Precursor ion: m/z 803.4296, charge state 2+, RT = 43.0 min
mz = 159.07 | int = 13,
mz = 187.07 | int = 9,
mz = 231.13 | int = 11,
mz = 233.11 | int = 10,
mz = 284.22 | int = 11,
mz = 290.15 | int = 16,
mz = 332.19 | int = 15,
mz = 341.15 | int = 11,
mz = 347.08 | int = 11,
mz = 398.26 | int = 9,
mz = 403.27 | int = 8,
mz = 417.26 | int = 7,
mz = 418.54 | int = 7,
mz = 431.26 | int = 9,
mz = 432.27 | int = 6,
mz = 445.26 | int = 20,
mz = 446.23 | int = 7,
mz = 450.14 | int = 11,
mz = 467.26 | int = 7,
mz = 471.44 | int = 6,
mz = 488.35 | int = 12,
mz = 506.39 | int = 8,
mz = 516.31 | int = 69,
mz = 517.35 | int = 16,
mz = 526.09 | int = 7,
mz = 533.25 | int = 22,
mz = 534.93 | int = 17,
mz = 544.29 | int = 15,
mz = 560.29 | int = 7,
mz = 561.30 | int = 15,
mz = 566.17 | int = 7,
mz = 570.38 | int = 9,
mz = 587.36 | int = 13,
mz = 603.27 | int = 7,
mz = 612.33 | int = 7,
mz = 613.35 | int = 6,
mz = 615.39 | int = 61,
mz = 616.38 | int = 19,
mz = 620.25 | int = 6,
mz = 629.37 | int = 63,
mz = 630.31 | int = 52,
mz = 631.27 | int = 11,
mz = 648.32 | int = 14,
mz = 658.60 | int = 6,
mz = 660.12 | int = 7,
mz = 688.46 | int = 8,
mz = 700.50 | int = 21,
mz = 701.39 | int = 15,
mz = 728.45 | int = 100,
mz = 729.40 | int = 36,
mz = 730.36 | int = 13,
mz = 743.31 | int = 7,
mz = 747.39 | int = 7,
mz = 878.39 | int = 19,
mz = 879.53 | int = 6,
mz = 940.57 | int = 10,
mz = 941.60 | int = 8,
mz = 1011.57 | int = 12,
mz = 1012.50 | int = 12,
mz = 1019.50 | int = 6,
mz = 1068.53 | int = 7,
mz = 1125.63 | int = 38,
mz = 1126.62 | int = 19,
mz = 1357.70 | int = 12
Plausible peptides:
1. VPAYLAIPDAGGYSVL (confidence 99%)
Mods: none
Formula: C76H116N16O22
Calculated monoisotopic mass: 1604.8450 Da
Precursor error: -0.2 ppm
Share of listed intensity explained: 48%
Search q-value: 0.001
Neutral mass: 1604.845 Da
Specificity: one end was not made by the enzyme
Matched peaks:
| m/z | ion |
|---|---|
| 231.13 | y2 |
| 403.27 | a4 |
| 431.26 | b4 |
| 516.31 | a5 |
| 544.29 | b5 |
| 587.36 | a6 |
| 615.39 | b6 |
| 616.38 | b6 isotope |
| 648.32 | y7-H2O |
| 700.50 | a7 |
| 728.45 | b7 |
| 729.40 | b7 isotope |
| 878.39 | y9 |
| 879.53 | y9 isotope |
| 940.57 | b9 |
| 1011.57 | b10 |
| 1068.53 | b11 |
| 1125.63 | b12 |
| 1126.62 | b12 isotope |
| 1357.70 | b14-H2O |

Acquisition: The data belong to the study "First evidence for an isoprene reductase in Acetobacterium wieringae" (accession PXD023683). The sample: organism: enrichment culture (Acetobacterium wieringae and Comamonas sp.); material: cells; medium: H2/bicarbonate minimal medium; treatment: no isoprene; time: 10 days. Digestion of the proteins employed trypsin. The measurements used Orbitrap Fusion Lumos as the mass spectrometer and HCD for fragmentation. Fragments were measured at unit resolution, so match them within 0.5 m/z.